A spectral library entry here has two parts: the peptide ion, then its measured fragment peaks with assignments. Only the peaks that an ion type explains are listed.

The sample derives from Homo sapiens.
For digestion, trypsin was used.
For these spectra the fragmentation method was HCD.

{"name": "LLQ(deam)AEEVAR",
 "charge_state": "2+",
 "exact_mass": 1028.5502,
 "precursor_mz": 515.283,
 "data": {"173.093": [1, "internal Q(deam)A-CO"], "175.119": [12, "y1"], "199.181": [61, "a2"], "201.087": [2, "internal Q(deam)A"], "215.139": [7, "internal LQ(deam)-CO"], "227.176": [22, "b2"], "229.129": [1, "y2-NH3"], "243.134": [5, "internal LQ(deam)"], "246.157": [6, "y2"], "312.121": [2, "internal Q(deam)AE-H2O"], "330.130": [2, "internal Q(deam)AE"], "345.225": [7, "y3"], "356.217": [2, "b3"], "474.268": [14, "y4"], "585.301": [1, "y5-H2O"], "603.310": [16, "y5"], "674.348": [49, "y6"], "785.380": [14, "y7-H2O"], "786.363": [8, "y7-NH3"], "803.390": [100, "y7"], "916.475": [16, "y8"]}}
Conf.: 99%